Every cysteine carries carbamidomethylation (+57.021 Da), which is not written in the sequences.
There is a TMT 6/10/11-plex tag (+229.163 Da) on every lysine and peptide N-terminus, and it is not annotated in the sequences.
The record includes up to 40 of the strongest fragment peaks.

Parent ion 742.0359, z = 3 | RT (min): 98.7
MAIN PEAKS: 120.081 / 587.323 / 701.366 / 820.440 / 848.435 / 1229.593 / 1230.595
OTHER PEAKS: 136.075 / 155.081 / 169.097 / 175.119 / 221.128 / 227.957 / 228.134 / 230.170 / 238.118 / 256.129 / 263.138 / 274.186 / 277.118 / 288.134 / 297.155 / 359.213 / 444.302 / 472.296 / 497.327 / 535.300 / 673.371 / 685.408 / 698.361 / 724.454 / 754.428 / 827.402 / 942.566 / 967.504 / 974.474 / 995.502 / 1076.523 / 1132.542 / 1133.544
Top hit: EIDNFFPGTFEYFNVR - near certain
Modifications: only the fixed ones | Molecular formula: C103[13C]4H147N22[15N]O29 | Theoretical neutral mass: 2223.0840 Da | Matched intensity: 90% | Cleavages seen: 13 of 15 | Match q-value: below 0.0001 | Organism: Drosophila melanogaster
Fragment ions:
120.081,immonium F
136.075,immonium Y
155.081,int PG
175.119,y1
230.170,tag ion
238.118,int PGT-18
256.129,int PGT
274.186,y2
277.118,int FE
359.213,b1
444.302,a2
472.296,b2
535.300,y4
587.323,b3
673.371,a4
698.361,y5
701.366,b4
820.440,a5
827.402,y6
848.435,b5
967.504,a6
974.474,y7
995.502,b6
1132.542,y9
1133.544,y9 13C
1229.593,y10
1230.595,y10 13C

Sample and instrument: The sample material stems from Drosophila melanogaster. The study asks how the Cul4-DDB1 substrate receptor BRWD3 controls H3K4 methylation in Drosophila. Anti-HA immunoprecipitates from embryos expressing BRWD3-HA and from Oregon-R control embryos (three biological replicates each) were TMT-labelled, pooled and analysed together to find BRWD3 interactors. Sample conditions: material: embryos; time: 18-24 h after egg laying; extract: anti-HA immunoprecipitation; mixed conditions: BRWD3-HA IP and Oregon-R control IP, 3 replicates each. For digestion, trypsin was used. Acquired on Orbitrap Fusion with HCD.